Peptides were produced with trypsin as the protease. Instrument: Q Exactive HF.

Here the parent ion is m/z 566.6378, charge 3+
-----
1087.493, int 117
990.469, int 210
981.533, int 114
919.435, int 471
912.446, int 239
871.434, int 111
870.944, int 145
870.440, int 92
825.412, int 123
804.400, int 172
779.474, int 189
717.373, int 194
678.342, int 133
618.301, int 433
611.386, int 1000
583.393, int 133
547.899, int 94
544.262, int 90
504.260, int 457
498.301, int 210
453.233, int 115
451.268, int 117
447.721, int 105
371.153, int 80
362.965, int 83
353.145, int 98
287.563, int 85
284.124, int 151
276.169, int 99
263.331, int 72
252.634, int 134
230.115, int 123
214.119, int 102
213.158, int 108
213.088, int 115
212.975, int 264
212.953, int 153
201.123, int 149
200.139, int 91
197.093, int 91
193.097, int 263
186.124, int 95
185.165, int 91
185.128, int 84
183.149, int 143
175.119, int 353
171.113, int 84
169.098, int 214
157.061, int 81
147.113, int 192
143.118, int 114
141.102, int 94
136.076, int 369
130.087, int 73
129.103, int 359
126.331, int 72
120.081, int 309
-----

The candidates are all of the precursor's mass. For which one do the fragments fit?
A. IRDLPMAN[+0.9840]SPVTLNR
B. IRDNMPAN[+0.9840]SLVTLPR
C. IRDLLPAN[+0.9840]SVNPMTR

Choose C, IRDLLPAN[+0.9840]SVNPMTR. Number of matched b and y ions: 3 for A, 1 for B and 14 for C.

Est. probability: 0.99
Assigned peaks:
- int(PA-CO), 141.102
- int(PA), 169.098
- y1, 175.119
- int(VN-CO), 186.124
- int(VN), 214.119
- y4 2+, 252.634
- y2, 276.169
- int(PAN[+0.9840]), 284.124
- int(PAN[+0.9840]S), 371.153
- b4, 498.301
- y4, 504.260
- y10 2+, 544.262
- a5, 583.393
- b5, 611.386
- y5, 618.301
- y6, 717.373
- b7, 779.474
- y7, 804.400
- y8, 919.435
- b9, 981.533
- y9, 990.469